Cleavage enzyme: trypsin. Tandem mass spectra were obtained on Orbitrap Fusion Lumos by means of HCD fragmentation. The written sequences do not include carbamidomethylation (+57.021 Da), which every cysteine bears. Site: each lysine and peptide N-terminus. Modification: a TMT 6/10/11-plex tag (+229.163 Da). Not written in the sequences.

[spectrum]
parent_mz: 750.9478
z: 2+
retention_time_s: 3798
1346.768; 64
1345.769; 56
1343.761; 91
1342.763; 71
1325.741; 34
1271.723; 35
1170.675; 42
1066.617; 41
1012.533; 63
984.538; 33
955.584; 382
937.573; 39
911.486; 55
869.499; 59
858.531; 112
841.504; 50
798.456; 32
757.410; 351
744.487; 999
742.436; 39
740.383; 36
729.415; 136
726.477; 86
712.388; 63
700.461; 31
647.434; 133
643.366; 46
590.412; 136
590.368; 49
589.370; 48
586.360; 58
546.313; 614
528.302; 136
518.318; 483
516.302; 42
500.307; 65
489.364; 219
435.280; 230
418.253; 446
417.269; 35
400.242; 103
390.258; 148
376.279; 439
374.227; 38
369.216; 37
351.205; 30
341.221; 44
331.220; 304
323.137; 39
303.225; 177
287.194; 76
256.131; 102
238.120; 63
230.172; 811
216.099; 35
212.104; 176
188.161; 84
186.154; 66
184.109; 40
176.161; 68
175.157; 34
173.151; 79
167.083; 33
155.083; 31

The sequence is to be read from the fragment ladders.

Taking the precursor at m/z 750.9478 with its charge of 2+, we get a neutral mass of 1499.881 Da.

The y-ion series, read from the C-terminus, with a start of 19.018 (water plus a proton):
y1 376.279: +357.261 = K(+229.16)
y2 489.364: +113.085 = L/I
y3 590.412: +101.048 = T
y4 647.434: +57.022 = G
y5 744.487: +97.053 = P
y6 858.531: +114.044 = N
y7 955.584: +97.053 = P
y9 1170.675: +215.091 = a gap (could be N + T, or Q + S, in either order)
From: last y ion; to: whole peptide (MH+); difference: 330.21 = T with the terminal +229.16

b-ion series, N-terminus onward, starting at 1.007 (a proton):
b1 331.220: +330.213 = T with the terminal +229.16
b2 418.253: +87.033 = S
b3 546.313: +128.060 = Q
b4 643.366: +97.053 = P
b5 757.410: +114.044 = N
b7 911.486: +154.076 = a gap (could be G + P, in either order)
b8 1012.533: +101.047 = T
From: last b ion; to: whole peptide (MH+ - H2O); difference: 470.34 = a gap (could be K(+229.16) + L/I, in either order)

TSQPNPGTLK, calculated mass 1499.871 Da, is the peptide that was matched. The ladders do not distinguish L from I.

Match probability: 0.99
Peaks accounted for: y1 376.279; y2 489.364; y3 590.412; y4 647.434; y5 744.487; y6 858.531; y7 955.584; y9 1170.675; b1 331.220; b2 418.253; b3 546.313; b4 643.366; b5 757.410; b7 911.486; b8 1012.533; y5-H2O 726.477; y6-NH3 841.504; y7-H2O 937.573; y8-NH3 1066.617; b2-H2O 400.242; b3-H2O 528.302; b5-NH3 740.383; a1 303.225; a2 390.258; a3 518.318; a5 729.415; a8 984.538; parent-NH3++ 742.436; internal PG 155.083; internal PN-CO 184.109; internal PN 212.104; internal SQ 216.099; internal PGT-H2O 238.120; internal PGT 256.131; internal PGTL 369.216; tag ion 230.172